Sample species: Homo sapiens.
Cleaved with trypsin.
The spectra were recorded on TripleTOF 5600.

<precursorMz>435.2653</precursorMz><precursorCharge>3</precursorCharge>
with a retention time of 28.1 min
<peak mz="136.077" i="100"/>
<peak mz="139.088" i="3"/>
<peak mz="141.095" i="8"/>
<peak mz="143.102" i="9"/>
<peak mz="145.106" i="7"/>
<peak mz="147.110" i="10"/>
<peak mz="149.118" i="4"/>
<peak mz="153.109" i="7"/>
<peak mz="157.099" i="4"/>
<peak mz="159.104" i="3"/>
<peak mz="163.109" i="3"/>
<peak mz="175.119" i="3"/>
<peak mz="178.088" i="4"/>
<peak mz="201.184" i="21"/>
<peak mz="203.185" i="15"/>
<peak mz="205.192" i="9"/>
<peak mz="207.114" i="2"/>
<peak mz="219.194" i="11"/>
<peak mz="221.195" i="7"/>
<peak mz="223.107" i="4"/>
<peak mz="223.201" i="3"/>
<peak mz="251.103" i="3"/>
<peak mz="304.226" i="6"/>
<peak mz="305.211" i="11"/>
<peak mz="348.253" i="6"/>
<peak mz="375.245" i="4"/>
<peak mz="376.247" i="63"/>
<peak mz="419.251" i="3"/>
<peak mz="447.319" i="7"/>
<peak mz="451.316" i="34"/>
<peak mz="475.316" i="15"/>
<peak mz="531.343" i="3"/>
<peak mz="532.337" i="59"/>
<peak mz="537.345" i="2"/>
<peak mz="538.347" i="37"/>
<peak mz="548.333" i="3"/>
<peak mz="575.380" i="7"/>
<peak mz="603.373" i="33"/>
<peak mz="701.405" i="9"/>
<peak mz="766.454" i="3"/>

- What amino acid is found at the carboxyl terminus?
  The residue is lysine (K).

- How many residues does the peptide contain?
  Length: 7 residues.

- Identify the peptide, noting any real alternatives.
  [iTRAQ8plex]-AVGAYSK[iTRAQ8plex], 99%

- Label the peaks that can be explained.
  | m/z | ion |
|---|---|
| 451.316 | y1 +K[iTRAQ8plex] |
| 538.347 | y2 +S |
| 701.405 | y3 +Y |
| 376.247 | b1 +[iTRAQ8plex]-A |
| 475.316 | b2 +V |
| 532.337 | b3 +G |
| 603.373 | b4 +A |
| 348.253 | a1 |
| 447.319 | a2 |
| 575.380 | a4 |
| 223.107 | internal YS-CO |
| 251.103 | internal YS |
| 136.077 | imm Y |
| 305.211 | intact tag |

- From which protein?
  Protease 1 (P15636, Achromobacter lyticus), residues 229 to 235.

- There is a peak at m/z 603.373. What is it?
  The identity of the m/z 603.373 peak is b4: the first 4 residues (AVGA), charge 1+.